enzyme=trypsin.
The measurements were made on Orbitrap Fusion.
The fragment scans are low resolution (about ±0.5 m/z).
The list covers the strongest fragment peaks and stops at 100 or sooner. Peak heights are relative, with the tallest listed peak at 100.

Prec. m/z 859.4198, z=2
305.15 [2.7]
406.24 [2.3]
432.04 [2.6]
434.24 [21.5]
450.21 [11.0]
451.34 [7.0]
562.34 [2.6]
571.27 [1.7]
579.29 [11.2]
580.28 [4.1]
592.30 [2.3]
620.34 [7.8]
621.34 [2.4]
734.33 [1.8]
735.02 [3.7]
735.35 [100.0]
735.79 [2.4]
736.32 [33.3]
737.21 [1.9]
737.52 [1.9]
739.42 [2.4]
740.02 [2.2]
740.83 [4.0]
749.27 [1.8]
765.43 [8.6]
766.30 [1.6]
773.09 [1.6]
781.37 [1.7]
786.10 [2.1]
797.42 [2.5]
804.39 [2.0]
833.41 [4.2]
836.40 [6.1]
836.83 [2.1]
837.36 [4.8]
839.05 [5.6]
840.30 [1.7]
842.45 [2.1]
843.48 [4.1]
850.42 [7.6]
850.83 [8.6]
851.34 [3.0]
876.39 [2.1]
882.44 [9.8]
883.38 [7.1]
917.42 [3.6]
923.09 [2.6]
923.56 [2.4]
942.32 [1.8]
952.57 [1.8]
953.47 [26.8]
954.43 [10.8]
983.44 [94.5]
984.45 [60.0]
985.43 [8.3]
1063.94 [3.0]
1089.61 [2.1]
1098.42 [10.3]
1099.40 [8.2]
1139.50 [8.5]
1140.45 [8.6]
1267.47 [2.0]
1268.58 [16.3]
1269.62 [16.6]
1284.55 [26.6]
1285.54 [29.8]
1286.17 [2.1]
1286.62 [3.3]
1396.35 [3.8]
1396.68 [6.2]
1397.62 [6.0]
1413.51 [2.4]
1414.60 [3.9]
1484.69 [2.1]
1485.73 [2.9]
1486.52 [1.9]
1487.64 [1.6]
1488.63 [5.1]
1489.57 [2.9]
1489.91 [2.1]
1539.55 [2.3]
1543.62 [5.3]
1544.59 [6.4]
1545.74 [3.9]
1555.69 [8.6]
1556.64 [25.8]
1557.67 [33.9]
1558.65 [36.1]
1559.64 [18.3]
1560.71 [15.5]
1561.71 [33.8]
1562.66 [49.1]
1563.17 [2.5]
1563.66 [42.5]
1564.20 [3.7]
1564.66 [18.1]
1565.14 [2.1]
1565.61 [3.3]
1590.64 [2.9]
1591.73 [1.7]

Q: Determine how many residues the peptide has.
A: Residue count: 10.

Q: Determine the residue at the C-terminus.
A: Arginine, i.e. R.

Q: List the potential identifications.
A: [+304.2071]-EWDFAWEQFR
ID confidence: 99%

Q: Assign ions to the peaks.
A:
305.15,y2-NH3
406.24,a1
434.24,b1
450.21,y3
562.34,y4-NH3
579.29,y4
580.28,y4 isotope
592.30,a2
620.34,b2
621.34,b2 isotope
735.35,b3
765.43,y5
766.30,y5 isotope
836.40,y6
850.42,parent-H2O++
882.44,b4
883.38,b4 isotope
953.47,b5
954.43,b5 isotope
983.44,y7
984.45,y7 isotope
1098.42,y8
1099.40,y8 isotope
1139.50,b6
1267.47,y9-NH3
1268.58,b7
1284.55,y9
1396.68,b8
1397.62,b8 isotope
1543.62,b9